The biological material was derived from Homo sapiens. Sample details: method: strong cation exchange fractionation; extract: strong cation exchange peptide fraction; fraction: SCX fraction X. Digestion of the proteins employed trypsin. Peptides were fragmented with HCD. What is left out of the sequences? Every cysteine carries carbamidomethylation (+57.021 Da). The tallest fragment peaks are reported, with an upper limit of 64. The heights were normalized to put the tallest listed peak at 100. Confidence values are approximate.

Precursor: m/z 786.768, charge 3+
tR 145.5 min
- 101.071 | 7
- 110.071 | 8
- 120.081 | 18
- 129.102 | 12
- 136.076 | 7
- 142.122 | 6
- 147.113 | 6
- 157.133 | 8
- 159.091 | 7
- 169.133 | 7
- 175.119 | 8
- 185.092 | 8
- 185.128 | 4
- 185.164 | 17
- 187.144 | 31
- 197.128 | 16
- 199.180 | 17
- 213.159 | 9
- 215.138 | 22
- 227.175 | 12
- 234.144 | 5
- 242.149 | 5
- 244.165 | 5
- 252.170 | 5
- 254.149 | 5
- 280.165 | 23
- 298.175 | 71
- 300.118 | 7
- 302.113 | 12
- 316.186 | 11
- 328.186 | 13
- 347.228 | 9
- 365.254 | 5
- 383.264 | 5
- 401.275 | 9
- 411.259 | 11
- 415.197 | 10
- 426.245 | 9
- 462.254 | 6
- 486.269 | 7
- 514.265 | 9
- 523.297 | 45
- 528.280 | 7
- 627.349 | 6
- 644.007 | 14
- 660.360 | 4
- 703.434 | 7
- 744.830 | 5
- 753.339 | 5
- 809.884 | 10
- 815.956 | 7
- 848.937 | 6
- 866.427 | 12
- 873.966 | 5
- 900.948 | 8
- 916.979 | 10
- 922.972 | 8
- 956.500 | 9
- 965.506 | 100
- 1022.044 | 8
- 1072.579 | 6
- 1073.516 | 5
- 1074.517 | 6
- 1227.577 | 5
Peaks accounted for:
* 147.113 = y1 +K
* 234.144 = y2 +S
* 347.228 = y3 +L
* 462.254 = y4 +D
* 703.434 = y6 +KL
* 815.956 = y14²⁺
* 916.979 = y16²⁺ +SD
* 965.506 = y17²⁺ +P
* 1022.044 = y18²⁺ +L
* 1072.579 = y19²⁺ +T
* 215.138 = b2 +LT
* 316.186 = b3 +T
* 129.102 = y1-H2O
* 956.500 = y17-H2O²⁺
* 197.128 = b2-H2O
* 298.175 = b3-H2O
* 411.259 = b4-H2O
* 187.144 = a2
* 185.092 = int. PS
* 185.164 = int. LV-CO
* 213.159 = int. LV
* 300.118 = int. PSD
* 110.071 = immonium H
* 120.081 = immonium F
Peptide: LTTLPSDFCGLTHLVKLDLSK [strong]
Modified residues: only the fixed ones
Formula: C106H176N26O32S
Monoisotopic mass: 2357.2665 Da
Explained intensity: 54%
Bonds covered: 10 of 20
Protein: Leucine-rich repeat-containing protein 59 (LRRC59, Q96AG4)
Protein positions: 51-71
Taxon: Homo sapiens
Measured neutral mass: 2357.282 Da
Order not fixed by the main ion series: L1-T2, S6-D7, F8-V15, K16-L17